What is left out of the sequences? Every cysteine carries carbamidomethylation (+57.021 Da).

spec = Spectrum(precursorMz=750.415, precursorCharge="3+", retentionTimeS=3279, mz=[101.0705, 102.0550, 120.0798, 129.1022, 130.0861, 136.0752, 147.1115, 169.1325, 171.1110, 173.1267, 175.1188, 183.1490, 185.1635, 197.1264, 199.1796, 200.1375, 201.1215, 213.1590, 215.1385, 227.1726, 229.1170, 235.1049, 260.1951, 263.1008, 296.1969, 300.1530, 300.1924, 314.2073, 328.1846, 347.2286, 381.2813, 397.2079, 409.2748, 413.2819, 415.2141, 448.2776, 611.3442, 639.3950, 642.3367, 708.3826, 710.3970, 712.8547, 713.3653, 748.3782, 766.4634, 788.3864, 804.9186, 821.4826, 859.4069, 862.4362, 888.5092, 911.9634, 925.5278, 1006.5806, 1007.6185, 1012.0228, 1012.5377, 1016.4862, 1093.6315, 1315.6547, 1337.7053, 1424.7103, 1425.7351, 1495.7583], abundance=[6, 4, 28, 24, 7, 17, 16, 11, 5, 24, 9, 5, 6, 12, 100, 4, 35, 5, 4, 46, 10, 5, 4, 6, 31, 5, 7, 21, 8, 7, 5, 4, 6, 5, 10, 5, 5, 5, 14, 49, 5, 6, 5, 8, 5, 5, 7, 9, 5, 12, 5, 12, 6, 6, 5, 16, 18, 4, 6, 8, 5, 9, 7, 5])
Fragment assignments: a2 199.1796; y6 708.3826; b2 227.1726; int. LS 201.1215; b3-H2O 296.1969; y1-H2O 129.1022; int. LS-CO 173.1267; b3 314.2073; Y immonium 136.0752; y1 147.1115; y19^2 1012.0228; y16^2 862.4362; y17^2 911.9634; int. SLVD 415.2141; int. DL 229.1170; y13 1424.7103; y7 821.4826; y14^2 748.3782; int. LVD 328.1846; y1-NH3 130.0861; y15^2 804.9186; y3 347.2286; b4-H2O 409.2748; y9 1006.5806; int. LV-CO 185.1635; y13^2 712.8547; y10 1093.6315; y4 448.2776; int. LV 213.1590; int. DLA 300.1530; y12 1337.7053; y5 611.3442; y14 1495.7583; E immonium 102.0550; y2 260.1951
Candidates:
1. LLSLVDLASDESGKIPYTSIK: 99%
Mods: none
Monoisotopic mass: 2248.2202 Da
Explained intensity: 72%
Backbone bonds with an ion: 17 of 20
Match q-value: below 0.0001

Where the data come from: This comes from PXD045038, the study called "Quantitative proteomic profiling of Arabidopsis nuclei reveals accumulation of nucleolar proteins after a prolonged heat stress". The sample analysed here came from Arabidopsis thaliana. Sample details: strain: Col-0; material: seedling nuclei; time: 15-day-old seedlings; medium: MS medium with 1% sucrose; extract: nuclear protein extract. For digestion, trypsin was used. Run on Q Exactive Plus.